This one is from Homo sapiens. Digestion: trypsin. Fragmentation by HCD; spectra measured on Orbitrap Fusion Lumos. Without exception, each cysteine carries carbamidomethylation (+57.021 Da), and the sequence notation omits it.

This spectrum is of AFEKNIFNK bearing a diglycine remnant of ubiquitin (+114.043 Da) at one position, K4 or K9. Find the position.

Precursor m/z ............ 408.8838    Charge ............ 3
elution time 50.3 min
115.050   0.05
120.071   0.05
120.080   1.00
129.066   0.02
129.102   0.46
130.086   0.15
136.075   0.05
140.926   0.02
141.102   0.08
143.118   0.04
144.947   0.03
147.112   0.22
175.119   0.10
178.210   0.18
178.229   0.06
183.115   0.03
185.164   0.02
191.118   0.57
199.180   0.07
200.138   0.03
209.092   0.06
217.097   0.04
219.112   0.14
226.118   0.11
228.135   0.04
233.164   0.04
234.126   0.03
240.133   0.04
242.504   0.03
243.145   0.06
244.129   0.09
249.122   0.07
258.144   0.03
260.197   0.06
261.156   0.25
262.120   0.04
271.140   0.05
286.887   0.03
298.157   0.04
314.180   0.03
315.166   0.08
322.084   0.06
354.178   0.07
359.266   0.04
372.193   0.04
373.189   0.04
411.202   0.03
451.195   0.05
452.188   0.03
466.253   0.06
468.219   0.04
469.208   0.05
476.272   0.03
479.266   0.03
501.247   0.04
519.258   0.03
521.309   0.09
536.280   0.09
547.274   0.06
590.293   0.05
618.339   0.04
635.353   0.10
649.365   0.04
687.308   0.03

The position is K4, as in AFEK(+114.04)NIFNK. What is seen for y1 at 147.112 and y4 at 521.309 fits K4 and does not fit K9.

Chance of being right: 98%
Annotation:
* 120.080 = imm F
* 191.118 = a2
* 129.102 = y1-H2O
* 261.156 = y2
* 147.112 = y1
* 130.086 = y1-NH3
* 219.112 = b2
* 635.353 = y5
* 244.129 = y2-NH3
* 521.309 = y4
* 243.145 = y2-H2O
* 590.293 = b4
* 228.135 = NI internal
* 501.247 = FEK(+114.04)-H2O internal
* 262.120 = FN internal
* 234.126 = FN-CO internal
* 687.308 = b5-NH3
* 519.258 = FEK(+114.04) internal
* 200.138 = NI-CO internal